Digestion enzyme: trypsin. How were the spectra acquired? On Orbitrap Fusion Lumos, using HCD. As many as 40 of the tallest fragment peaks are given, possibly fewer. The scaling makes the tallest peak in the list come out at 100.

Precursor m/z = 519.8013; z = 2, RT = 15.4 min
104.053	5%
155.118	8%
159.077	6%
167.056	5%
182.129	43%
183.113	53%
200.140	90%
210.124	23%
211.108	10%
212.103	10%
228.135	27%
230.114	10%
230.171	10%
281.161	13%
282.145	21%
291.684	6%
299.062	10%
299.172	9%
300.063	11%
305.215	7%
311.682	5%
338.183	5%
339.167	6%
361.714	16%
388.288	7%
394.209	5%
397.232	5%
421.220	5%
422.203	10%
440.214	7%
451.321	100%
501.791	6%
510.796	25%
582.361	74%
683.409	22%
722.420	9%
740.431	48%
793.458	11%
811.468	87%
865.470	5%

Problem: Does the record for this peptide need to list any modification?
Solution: Yes; a TMTpro tag on K7.

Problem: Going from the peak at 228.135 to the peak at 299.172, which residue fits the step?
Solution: Subtraction gives 71.037, which matches the residue mass of alanine (A) (71.037).

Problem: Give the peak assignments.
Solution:
| m/z | ion |
|---|---|
| 104.053 | immonium M |
| 159.077 | int. GT |
| 200.140 | a2 |
| 210.124 | b2-H2O |
| 211.108 | b2-NH3 |
| 212.103 | int. AGT-H2O |
| 228.135 | b2 |
| 230.114 | int. AGT |
| 281.161 | b3-H2O |
| 282.145 | b3-NH3 |
| 299.172 | b3 |
| 305.215 | intact tag |
| 338.183 | b4-H2O |
| 339.167 | b4-NH3 |
| 361.714 | y4-H2O++ |
| 397.232 | y5-H2O++ |
| 440.214 | b5-NH3 |
| 451.321 | y1 |
| 510.796 | parent-H2O++ |
| 582.361 | y2 |
| 683.409 | y3 |
| 722.420 | y4-H2O |
| 740.431 | y4 |
| 793.458 | y5-H2O |
| 811.468 | y5 |

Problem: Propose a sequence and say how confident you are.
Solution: QVAGTMK(+304.21) [0.99]

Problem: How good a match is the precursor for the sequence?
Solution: The mass error is +1.6 ppm, as the calculated m/z is 519.8005.